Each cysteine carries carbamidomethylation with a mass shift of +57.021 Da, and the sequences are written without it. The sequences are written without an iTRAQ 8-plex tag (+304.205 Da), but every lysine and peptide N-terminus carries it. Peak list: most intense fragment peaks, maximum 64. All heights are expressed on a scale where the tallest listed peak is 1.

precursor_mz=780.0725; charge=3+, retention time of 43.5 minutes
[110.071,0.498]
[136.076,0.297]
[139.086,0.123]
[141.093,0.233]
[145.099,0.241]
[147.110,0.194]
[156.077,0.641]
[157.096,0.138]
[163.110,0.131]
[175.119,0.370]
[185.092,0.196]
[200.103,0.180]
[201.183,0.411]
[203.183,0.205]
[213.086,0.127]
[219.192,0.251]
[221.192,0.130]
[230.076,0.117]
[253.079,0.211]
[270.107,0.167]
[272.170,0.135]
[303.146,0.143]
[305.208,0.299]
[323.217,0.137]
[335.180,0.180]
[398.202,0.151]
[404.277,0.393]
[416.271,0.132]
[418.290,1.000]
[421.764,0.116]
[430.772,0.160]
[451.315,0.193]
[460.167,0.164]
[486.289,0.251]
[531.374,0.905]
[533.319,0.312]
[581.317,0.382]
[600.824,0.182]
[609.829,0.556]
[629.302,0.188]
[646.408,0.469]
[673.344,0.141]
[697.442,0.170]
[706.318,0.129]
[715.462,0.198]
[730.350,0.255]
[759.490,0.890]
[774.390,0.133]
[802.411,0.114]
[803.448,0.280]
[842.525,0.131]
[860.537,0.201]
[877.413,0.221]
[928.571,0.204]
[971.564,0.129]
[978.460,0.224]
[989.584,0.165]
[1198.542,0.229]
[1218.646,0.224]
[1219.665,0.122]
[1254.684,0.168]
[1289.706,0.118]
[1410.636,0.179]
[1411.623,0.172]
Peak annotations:
- imm(H), 110.071
- imm(Y), 136.076
- y1+, 175.119
- int. PDG, 270.107
- int. PSVN, 398.202
- b1+, 418.290
- b2+, 531.374
- y5+, 629.302
- b4-H2O+, 697.442
- b4+, 715.462
- y6+, 730.350
- prec-NH3+++, 774.390
- y7+, 877.413
- b6+, 928.571
- y8+, 978.460
- y10+, 1198.542
- y12+, 1410.636
First choice: ILPSVNPDGYTFTHTSER [firm, 99%]
Calculated monoisotopic mass: 2337.1908 Da
Matched intensity: 33%
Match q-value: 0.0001
Protein: Carboxypeptidase A2-like (C7M84_015306, A0A423U9K3)
Species: Penaeus vannamei
Cleavage: one end was not made by the enzyme

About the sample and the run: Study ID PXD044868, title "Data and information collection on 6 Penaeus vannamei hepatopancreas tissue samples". The biological material was derived from Penaeus vannamei. Recorded for this sample: material: hepatopancreas; treatment: white spot syndrome virus infection; time: 12 h post infection. The digest was prepared with trypsin. The mass spectrometer was Q Exactive HF.